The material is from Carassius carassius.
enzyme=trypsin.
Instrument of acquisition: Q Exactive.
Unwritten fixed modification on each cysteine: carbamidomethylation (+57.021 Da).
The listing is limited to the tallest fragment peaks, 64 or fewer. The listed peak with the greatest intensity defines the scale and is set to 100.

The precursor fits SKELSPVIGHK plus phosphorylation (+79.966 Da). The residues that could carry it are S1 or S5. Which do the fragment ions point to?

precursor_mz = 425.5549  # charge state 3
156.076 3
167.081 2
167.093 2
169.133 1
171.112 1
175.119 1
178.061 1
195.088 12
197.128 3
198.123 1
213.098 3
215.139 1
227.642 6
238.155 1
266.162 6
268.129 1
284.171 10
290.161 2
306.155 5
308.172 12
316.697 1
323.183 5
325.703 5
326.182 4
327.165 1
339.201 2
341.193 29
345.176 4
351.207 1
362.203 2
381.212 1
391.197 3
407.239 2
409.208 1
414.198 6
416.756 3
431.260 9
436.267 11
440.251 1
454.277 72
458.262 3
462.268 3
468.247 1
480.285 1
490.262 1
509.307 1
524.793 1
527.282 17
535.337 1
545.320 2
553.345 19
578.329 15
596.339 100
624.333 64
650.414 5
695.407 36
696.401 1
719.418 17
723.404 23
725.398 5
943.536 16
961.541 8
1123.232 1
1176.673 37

Checked against b3 at 345.176 and b4 at 458.262: S5 fits, no fit for S1. Modification site S5, peptide SKELS[+79.9663]PVIGHK.

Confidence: secure, 99%
Ion assignments:
284.171 → y2
341.193 → y3
454.277 → y4
227.642 → y4^2+
553.345 → y5
325.703 → y6^2+
345.176 → b3
458.262 → b4
266.162 → y2-H2O
323.183 → y3-H2O
436.267 → y4-H2O
719.418 → y7-H3PO4
416.756 → y8-H3PO4^2+
961.541 → y9-H3PO4
545.320 → y10-H3PO4^2+
198.123 → b2-H2O
327.165 → b3-H2O
440.251 → b4-H2O
527.282 → b5-H3PO4
624.333 → b6-H3PO4
723.404 → b7-H3PO4
362.203 → b7-H3PO4^2+
167.093 → int GH-CO
169.133 → int PV-CO
171.112 → int IG
195.088 → int GH
197.128 → int PV
308.172 → int IGH
407.239 → int VIGH